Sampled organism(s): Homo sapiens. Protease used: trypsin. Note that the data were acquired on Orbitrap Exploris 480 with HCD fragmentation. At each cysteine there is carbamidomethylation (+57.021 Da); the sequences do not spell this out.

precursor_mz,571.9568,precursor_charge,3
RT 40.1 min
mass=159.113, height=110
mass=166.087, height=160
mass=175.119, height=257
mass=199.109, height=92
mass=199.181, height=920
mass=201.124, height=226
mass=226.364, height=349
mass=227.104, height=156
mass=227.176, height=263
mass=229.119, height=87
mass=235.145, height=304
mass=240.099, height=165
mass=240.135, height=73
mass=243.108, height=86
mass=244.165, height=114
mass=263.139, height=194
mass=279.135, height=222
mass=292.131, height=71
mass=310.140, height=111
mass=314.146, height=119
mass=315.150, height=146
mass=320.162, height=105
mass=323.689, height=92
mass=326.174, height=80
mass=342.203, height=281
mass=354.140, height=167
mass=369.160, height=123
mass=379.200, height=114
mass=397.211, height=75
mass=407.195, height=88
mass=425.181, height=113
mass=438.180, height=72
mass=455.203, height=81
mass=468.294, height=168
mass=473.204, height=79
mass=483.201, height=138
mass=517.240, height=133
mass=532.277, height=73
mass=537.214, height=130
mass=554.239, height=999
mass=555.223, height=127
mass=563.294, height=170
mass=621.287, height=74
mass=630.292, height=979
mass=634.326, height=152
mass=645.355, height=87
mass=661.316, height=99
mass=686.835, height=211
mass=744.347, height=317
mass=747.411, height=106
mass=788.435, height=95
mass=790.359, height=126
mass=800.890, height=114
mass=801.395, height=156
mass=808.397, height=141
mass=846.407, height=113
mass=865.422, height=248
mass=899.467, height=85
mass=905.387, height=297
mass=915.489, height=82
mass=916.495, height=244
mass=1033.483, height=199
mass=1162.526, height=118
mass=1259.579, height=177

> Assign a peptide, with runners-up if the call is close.
LLDLPEKDEEEVER
ID confidence: 0.99

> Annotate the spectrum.
y1 (175.119) | y4 (532.277) | y5 (661.316) | y6 (790.359) | y7 (905.387) | y8 (1033.483) | y8²⁺ (517.240) | y9 (1162.526) | y10 (1259.579) | y10²⁺ (630.292) | y11²⁺ (686.835) | y12²⁺ (744.347) | y13²⁺ (800.890) | b2 (227.176) | b3 (342.203) | y10-H2O²⁺ (621.287) | a2 (199.181) | DLP internal (326.174) | y13²⁺ iso1 (801.395)

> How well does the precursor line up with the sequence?
Using the theoretical m/z of 571.9562, one obtains an error of +1.0 ppm.

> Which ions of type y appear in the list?
y1, y4, y5, y6, y7, y8, y9, y10, y11, y12 and y13.